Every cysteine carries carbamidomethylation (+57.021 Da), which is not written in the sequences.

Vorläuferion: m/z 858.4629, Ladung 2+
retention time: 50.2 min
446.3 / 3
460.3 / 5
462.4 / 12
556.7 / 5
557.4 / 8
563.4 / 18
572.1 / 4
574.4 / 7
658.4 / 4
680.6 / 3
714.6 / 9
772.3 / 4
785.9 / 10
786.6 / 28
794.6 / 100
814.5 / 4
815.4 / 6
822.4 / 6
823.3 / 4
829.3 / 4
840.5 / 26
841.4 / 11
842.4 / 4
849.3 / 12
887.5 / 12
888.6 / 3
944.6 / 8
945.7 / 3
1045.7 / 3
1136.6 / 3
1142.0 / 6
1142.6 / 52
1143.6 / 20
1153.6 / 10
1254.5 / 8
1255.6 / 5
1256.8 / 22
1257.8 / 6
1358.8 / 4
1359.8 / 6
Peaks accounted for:
- 462.4: y4+
- 563.4: y5+
- 887.5: y8+
- 944.6: y9+
- 1045.7: y10+
- 1142.6: y11+
- 1256.8: y12+
- 794.6: y15++
- 460.3: b5+
- 574.4: b6+
- 772.3: b8+
- 829.3: b9+
- 1153.6: b12+
- 1254.5: b13+
- 557.4: b6-NH3+
- 1136.6: b12-NH3+
- 785.9: y15-H2O++ or y15-NH3++
- 849.3: precursor-H2O++
- 888.6: y8+ isotope
- 945.7: y9+ isotope
- 1143.6: y11+ isotope
- 1255.6: b13+ isotope
- 1257.8: y12+ isotope
Candidate sequences:
1) GAPAYNPTGPQVTPLAR[Label:13C(6)]: 99%
Share of listed intensity explained: 72% | Bond coverage: 8 of 16 | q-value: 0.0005 | Organism: Mus musculus | Order taken from the database: G1-A2, P3-Y5, P10-V12, P14-R17

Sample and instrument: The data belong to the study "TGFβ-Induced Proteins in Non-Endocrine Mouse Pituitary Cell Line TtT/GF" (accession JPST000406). Derived from Mus musculus. Conditions of this sample: strain: TtT/GF; material: cultured cells; silac mix: vehicle (light) and SB431542 TGFβ receptor I inhibitor (heavy); fraction: fraction 22. Proteins were subjected to digestion with trypsin. These spectra were measured on LTQ Orbitrap. Expect fragment mass errors of up to 0.5 m/z.